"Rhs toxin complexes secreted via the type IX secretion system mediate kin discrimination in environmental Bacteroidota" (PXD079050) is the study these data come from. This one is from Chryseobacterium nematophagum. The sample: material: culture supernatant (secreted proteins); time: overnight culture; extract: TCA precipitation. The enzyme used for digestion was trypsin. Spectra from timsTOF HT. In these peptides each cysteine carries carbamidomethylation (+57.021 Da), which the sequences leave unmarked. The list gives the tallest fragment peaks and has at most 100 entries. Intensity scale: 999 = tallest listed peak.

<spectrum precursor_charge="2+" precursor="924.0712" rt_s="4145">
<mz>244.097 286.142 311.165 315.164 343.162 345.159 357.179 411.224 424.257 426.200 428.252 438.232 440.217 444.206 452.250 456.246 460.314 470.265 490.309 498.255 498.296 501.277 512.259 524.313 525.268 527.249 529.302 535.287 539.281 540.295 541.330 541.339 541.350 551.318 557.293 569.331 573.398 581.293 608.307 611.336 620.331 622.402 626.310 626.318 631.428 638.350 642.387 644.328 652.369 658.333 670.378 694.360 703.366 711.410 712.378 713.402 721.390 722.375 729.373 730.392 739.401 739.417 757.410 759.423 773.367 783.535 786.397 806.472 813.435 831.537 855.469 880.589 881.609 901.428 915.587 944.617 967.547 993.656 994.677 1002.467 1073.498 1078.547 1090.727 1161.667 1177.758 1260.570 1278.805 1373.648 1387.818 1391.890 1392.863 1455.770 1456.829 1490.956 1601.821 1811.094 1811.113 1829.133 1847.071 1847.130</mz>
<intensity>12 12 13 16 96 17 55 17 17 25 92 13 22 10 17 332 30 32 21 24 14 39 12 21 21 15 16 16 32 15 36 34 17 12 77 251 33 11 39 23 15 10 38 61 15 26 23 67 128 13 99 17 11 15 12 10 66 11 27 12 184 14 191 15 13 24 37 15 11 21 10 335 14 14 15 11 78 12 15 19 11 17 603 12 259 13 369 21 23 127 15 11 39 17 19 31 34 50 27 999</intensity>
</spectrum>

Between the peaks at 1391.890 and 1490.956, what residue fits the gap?
Subtraction gives 99.066, which matches the residue mass of valine (V) (99.068).

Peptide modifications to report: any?
None to report.

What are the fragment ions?
- precursor, 1847.130
- y10, 1090.727
- y12, 1278.805
- y8, 880.589
- b5, 456.246
- y11, 1177.758
- b6, 569.331
- b8, 757.410
- b8-18, 739.401
- b7-18, 652.369
- y13, 1391.890
- b7, 670.378
- GADV internal, 343.162
- a5, 428.252
- b10, 967.547
- b4, 357.179
- a6, 541.339
- y5, 573.398
- y4, 460.314
- y7, 783.535
- b14, 1387.818
- a7, 642.387
- y14, 1490.956
- b5-18, 438.232
- ADV internal, 286.142
- b6-18, 551.318

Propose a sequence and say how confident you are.
* IGADVITSPLPPILSLLK | 99%

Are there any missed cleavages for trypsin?
No missed cleavages.

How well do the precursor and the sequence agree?
m/z (calc) = 924.0662; error = +5.4 ppm.